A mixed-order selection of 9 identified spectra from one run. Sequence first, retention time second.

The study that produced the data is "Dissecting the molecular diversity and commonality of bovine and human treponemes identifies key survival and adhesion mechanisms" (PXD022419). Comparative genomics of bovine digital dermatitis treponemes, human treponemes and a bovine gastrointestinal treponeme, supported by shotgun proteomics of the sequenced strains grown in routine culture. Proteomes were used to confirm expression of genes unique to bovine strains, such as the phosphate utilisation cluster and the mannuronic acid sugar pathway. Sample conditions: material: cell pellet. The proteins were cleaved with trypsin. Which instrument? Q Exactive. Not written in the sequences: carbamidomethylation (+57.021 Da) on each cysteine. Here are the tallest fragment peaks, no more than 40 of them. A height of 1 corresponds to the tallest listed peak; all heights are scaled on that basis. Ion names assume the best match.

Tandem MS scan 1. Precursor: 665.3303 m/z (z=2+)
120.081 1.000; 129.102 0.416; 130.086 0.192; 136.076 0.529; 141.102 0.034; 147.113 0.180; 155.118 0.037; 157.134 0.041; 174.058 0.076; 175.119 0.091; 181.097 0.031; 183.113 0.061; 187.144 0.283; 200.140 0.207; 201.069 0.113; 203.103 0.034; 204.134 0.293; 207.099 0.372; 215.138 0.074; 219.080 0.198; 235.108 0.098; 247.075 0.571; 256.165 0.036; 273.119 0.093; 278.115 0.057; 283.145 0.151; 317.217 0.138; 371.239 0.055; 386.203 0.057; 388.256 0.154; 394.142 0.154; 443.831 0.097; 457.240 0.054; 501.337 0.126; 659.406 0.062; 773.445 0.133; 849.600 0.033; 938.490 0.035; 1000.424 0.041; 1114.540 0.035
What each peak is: imm F (120.081) | y1-H2O (129.102) | y1-NH3 (130.086) | imm Y (136.076) | y1 (147.113) | y2 (204.134) | a2 (219.080) | b2 (247.075) | int. ALA (256.165) | int. NSA (273.119) | int. YN (278.115) | y3 (317.217) | int. NSAL (386.203) | y4 (388.256) | b3 (394.142) | y5 (501.337) | y7 (659.406) | y8 (773.445)
Rank 1: MDFYNSALALGK
Est. probability: 0.99
Next best: n/a
RT (min): 59.6

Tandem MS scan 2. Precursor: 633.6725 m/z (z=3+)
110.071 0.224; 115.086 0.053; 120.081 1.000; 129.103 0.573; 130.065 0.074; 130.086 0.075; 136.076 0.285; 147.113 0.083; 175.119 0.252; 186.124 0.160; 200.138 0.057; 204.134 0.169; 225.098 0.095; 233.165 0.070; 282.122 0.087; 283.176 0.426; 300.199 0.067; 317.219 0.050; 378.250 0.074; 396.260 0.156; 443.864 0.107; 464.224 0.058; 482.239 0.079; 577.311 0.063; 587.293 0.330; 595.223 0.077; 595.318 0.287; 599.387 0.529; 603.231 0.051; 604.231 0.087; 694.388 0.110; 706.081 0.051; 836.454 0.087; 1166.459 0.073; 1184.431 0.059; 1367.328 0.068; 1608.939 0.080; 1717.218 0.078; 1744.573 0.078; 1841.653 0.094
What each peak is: imm H (110.071) | imm F (120.081) | y1-H2O (129.103) | y1-NH3 (130.086) | y1 (147.113) | y2-H2O (186.124) | y2 (204.134) | b2 (225.098) | b3 (282.122) | int. PGK (283.176) | y6^2 (300.199) | y3 (317.219) | int. PGKI (396.260) | b5-H2O (464.224) | b5 (482.239) | b6-H2O (577.311) | b6 (595.318) | y6 (599.387) | b7 (694.388) | b9 (836.454)
Rank 1: SHGLSIVAAFDSDPGKIGK
Est. probability: 0.99
Next best: n/a
RT (min): 50.8

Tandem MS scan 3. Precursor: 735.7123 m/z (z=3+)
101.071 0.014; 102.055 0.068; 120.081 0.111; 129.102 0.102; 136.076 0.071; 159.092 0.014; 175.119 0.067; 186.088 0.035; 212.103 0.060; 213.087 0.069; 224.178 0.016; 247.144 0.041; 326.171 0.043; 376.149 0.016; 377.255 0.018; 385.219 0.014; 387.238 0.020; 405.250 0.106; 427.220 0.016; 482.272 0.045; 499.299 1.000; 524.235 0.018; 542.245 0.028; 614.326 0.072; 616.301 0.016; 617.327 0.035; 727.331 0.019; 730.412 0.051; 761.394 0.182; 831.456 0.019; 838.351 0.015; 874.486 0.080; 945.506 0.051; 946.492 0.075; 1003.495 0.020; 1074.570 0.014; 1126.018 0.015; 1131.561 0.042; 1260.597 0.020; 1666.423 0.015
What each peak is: imm Q (101.071) | imm E (102.055) | imm F (120.081) | imm Y (136.076) | y1 (175.119) | int. GQ (186.088) | int. PN (212.103) | int. PD (213.087) | b2-H2O (224.178) | int. PDL (326.171) | int. YPD (376.149) | a3 (377.255) | y3-NH3 (385.219) | b3-H2O (387.238) | b3 (405.250) | int. PDLT (427.220) | y4-NH3 (482.272) | y4 (499.299) | int. PDLTD (542.245) | y5 (614.326) | b5 (617.327) | b6 (730.412) | y6 (761.394) | b7 (831.456) | y7 (874.486) | y8 (945.506) | b8 (946.492) | b9 (1003.495) | y9 (1074.570) | b10 (1131.561) | b11 (1260.597)
Rank 1: KLYPDLTDGQEALFDPNIR
Est. probability: 0.99
Next best: n/a
RT (min): 62.1

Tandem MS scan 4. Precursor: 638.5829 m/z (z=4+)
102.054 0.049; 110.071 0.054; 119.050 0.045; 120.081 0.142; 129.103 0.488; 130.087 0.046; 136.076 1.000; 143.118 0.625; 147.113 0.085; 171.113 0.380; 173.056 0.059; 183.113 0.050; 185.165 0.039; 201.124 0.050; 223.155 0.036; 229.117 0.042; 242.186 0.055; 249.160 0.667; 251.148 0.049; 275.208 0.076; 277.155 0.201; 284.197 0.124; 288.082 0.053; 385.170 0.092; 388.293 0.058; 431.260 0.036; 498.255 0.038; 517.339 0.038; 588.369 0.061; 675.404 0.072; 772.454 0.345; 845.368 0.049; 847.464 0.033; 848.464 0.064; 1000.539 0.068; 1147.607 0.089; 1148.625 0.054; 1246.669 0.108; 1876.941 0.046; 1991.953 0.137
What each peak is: imm E (102.054) | imm F (120.081) | y1-H2O (129.103) | y1-NH3 (130.087) | imm Y (136.076) | a2 (143.118) | y1 (147.113) | b2 (171.113) | int. DG (173.056) | int. LD-CO (201.124) | int. LD (229.117) | int. LK (242.186) | int. IY-CO (249.160) | y2 (275.208) | int. IY (277.155) | b3 (284.197) | int. DGD (288.082) | int. PSAE (385.170) | y3 (388.293) | int. PSAEL (498.255) | y4 (517.339) | y5 (588.369) | y6 (675.404) | y7 (772.454) | y9 (1000.539) | y10 (1147.607) | y11 (1246.669) | b17 (1876.941) | y18 (1991.953)
Rank 1: AVIYLDGDENSKVFNNPSAELKK
Est. probability: 0.99
Next best: n/a
RT (min): 47.7

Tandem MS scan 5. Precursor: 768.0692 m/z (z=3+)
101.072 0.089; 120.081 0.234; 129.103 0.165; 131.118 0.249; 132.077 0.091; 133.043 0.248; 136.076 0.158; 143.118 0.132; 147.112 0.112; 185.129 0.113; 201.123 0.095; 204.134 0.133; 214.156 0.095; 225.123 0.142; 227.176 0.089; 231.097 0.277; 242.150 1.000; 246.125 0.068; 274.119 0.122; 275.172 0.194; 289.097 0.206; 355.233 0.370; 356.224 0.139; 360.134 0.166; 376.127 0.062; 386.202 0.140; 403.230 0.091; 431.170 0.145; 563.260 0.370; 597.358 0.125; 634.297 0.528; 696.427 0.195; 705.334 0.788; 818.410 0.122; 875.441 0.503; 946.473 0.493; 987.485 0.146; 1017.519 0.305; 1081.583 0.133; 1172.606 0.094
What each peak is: imm Q (101.072) | y1-H2O (129.103) | imm C(cam) (133.043) | y1 (147.112) | int. LA (185.129) | int. VT (201.123) | y2 (204.134) | a2 (214.156) | b2-NH3 (225.123) | int. LL (227.176) | b2 (242.150) | y3 (275.172) | int. CQ (289.097) | b3 (355.233) | int. ACQ (360.134) | int. TNC (376.127) | y4-NH3 (386.202) | y4 (403.230) | int. AACQ (431.170) | y5 (563.260) | b5 (597.358) | y6 (634.297) | b6 (696.427) | y7 (705.334) | y8 (818.410) | y9 (875.441) | y10 (946.473) | y11 (1017.519) | b10 (1172.606)
Rank 1: LQLLEVTTNCLAAGIAACQAGK
Est. probability: 0.99
Next best: n/a
RT (min): 69.8

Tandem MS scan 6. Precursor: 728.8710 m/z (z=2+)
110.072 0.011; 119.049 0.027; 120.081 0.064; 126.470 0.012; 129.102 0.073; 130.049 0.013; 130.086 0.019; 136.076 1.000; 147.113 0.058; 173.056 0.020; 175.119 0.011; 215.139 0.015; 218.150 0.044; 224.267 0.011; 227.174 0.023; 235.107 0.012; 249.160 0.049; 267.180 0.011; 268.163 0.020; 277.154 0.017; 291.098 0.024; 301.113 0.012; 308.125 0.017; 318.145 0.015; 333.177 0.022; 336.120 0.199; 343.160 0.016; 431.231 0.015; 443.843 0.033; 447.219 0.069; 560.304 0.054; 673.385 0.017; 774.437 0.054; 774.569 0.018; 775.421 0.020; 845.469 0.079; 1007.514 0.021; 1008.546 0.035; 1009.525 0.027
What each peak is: y1-H2O (129.102) | y1-NH3 (130.086) | imm Y (136.076) | y1 (147.113) | b2 (173.056) | int. TI (215.139) | y2 (218.150) | int. IL (227.174) | int. YA (235.107) | int. YL-CO (249.160) | int. YL (277.154) | int. NDA (301.113) | a3 (308.125) | y3 (333.177) | b3 (336.120) | int. LND (343.160) | y4 (447.219) | y5 (560.304) | y6 (673.385) | y7 (774.437) | y8 (845.469) | y9 (1008.546)
Rank 1: DGYLYATILNDAK
Est. probability: 0.99
Next best: n/a
RT (min): 65.4

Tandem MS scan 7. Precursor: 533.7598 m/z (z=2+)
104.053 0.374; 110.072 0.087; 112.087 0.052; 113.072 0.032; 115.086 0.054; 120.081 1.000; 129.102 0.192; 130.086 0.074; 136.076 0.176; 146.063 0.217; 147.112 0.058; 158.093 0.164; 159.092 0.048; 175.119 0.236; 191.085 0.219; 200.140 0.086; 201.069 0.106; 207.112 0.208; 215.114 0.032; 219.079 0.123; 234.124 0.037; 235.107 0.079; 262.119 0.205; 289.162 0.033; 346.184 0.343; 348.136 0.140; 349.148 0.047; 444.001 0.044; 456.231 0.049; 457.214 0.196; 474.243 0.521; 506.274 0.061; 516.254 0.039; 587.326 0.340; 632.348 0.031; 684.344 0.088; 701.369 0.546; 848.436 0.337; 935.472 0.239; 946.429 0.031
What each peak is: imm M (104.053) | imm R-NH3 (112.087) | imm F (120.081) | y1-NH3 (158.093) | y1 (175.119) | a2 (191.085) | b2-H2O (201.069) | int. SF-CO (207.112) | y2-NH3 (215.114) | b2 (219.079) | int. FN-CO (234.124) | int. SF (235.107) | int. FN (262.119) | y3 (289.162) | y4 (346.184) | b3-H2O (348.136) | y5-NH3 (457.214) | y5 (474.243) | y6 (587.326) | y7-NH3 (684.344) | y7 (701.369) | y8 (848.436) | y9 (935.472)
Rank 1: MSFNIQGGGR
Est. probability: 0.99
Next best: n/a
RT (min): 41.1

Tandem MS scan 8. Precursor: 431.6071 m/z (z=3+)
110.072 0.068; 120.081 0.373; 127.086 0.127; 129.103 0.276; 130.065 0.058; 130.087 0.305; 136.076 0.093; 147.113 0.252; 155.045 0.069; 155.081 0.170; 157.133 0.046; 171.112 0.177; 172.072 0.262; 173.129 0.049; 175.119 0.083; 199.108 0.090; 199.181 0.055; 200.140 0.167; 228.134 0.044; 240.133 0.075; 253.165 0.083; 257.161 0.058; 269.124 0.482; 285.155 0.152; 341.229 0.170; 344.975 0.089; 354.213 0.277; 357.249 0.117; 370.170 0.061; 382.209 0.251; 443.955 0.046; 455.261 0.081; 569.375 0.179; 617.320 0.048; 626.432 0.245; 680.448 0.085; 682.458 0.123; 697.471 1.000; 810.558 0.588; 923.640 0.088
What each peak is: int. PG-CO (127.086) | y1-H2O (129.103) | y1-NH3 (130.087) | y1 (147.113) | int. PG (155.081) | a2 (171.112) | int. GN (172.072) | b2 (199.108) | a3 (228.134) | int. PGN (269.124) | int. GNI (285.155) | int. AIR (341.229) | y3 (357.249) | b4 (370.170) | int. PGNI (382.209) | y5 (626.432) | y6-NH3 (680.448) | y6 (697.471) | y7 (810.558) | y8 (923.640)
Rank 1: TPGNIIAIRPLK
Est. probability: 0.99
Next best: n/a
RT (min): 44.6

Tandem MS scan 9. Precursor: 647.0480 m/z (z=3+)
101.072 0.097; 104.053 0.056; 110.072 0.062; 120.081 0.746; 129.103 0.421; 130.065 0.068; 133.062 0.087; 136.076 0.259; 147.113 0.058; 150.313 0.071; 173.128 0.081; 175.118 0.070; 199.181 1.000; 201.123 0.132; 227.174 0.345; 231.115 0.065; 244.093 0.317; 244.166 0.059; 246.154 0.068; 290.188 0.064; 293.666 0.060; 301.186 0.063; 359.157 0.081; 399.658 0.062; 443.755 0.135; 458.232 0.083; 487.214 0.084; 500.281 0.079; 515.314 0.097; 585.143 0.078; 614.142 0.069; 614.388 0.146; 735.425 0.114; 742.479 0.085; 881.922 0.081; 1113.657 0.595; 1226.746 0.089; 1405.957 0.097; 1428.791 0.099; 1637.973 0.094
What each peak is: imm Q (101.072) | y1-H2O (129.103) | y1 (147.113) | int. LS-CO (173.128) | a2 (199.181) | int. LS (201.123) | b2 (227.174) | int. DQ (244.093) | y2 (244.166) | y3 (301.186) | int. SGVD (359.157) | y5 (515.314) | y6 (614.388) | y14^2 (735.425) | y7 (742.479) | y11 (1113.657) | y12 (1226.746)
Rank 1: LLSGVDQISNAVKVTLGPK
Est. probability: 0.99
Next best: n/a
RT (min): 62.2